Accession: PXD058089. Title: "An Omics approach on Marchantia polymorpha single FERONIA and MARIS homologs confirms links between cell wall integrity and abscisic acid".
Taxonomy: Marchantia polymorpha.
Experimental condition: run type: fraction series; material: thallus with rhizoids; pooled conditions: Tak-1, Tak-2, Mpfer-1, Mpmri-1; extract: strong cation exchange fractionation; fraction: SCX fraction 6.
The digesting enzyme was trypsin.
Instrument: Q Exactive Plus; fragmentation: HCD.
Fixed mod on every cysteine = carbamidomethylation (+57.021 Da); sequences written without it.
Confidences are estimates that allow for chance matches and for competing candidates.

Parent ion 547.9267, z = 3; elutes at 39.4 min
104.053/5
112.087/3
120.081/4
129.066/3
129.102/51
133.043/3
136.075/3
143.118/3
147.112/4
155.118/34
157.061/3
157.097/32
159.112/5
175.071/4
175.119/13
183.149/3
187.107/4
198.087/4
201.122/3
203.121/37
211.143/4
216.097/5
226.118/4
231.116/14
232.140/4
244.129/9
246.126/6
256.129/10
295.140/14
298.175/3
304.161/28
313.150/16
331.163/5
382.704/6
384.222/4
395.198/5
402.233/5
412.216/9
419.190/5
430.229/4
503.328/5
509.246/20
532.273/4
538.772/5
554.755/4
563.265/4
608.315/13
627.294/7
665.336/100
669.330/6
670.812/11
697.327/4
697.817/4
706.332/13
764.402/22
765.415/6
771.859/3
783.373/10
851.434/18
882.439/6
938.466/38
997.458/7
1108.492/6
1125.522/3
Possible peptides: {"VMASGAQDVNHLDER": "high, 99%"}
PTMs: none; Precursor error: +0.4 ppm; Intensity explained: 29%; Bonds covered: 13 of 14; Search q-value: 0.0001; Organism: Marchantia polymorpha; Stretches of unproven order: G5-A6
Annotation:
- 203.121: a2
- 304.161: y2
- 231.116: b2
- 175.119: y1
- 706.332: y13++
- 670.812: y12++
- 783.373: y6
- 627.294: y11++
- 997.458: y8
- 669.330: y5
- 1108.492: y9-NH3
- 882.439: y7
- 104.053: imm. M
- 216.097: int ASG
- 419.190: y3
- 532.273: y4
- 697.817: y13-NH3++
- 198.087: int ASG-H2O
- 563.265: y9++
- 554.755: y9-NH3++
- 697.327: y13-H2O++
- 1125.522: y9
- 112.087: imm. R-NH3
- 771.859: y14++